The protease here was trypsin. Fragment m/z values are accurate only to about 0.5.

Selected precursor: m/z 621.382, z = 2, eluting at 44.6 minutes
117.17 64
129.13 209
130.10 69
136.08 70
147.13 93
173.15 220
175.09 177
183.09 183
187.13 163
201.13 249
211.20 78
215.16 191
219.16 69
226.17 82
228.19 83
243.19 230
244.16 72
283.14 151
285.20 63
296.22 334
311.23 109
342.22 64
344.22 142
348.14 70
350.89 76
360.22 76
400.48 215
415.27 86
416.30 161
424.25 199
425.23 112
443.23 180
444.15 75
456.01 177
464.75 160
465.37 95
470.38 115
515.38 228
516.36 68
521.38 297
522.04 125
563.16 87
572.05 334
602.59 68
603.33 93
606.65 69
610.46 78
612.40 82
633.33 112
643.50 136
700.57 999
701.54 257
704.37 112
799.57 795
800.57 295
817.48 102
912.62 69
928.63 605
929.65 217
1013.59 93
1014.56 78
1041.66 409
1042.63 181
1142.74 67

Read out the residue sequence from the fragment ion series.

Given a precursor m/z of 621.382 and a charge of 2+, the neutral mass equals 1240.749 Da.

Reading the y ions from the C-terminus, with water plus a proton (19.018) as the start:
y1 175.09: +156.07 = R
y3 416.30: +241.21 = a gap, perhaps K/Q + L/I
y4 515.38: +99.08 = V
y5 643.50: +128.12 = K/Q
y6 700.57: +57.07 = G
y7 799.57: +99.00 = V
y8 928.63: +129.06 = E
y9 1041.66: +113.03 = L/I
y10 1142.74: +101.08 = T
MH+ exceeds the last y ion by 99.02, corresponding to V

Start at 1.007 (a proton) and follow the b series from the N-terminus:
b2 201.13: +200.12 = a gap, perhaps A + E, or L/I + S, or T + V
b4 443.23: +242.10 = a gap, perhaps E + L/I, or K/Q + N

Result: VTLEVG(K/Q)V<241.21>R, incomplete where a mass is shown. Read L as L or I.

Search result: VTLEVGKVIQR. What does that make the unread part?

- IQ: calculated 241.143, observed 241.21
The whole peptide comes to 1240.750 Da, against 1240.749 measured.

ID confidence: high, 99%
Peak annotations:
  173.15 a2
  175.09 y1
  183.09 b2-18
  201.13 b2
  285.20 y2-18
  296.22 b3-18
  350.89 y6^2
  400.48 y7^2
  415.27 a4
  416.30 y3
  443.23 b4
  444.15 b4+i
  464.75 y8^2
  470.38 b9^2
  515.38 y4
  516.36 y4+i
  521.38 y9^2
  572.05 y10^2
  612.40 p-18^2
  643.50 y5
  700.57 y6
  701.54 y6+i
  799.57 y7
  800.57 y7+i
  928.63 y8
  929.65 y8+i
  1041.66 y9
  1042.63 y9+i
  1142.74 y10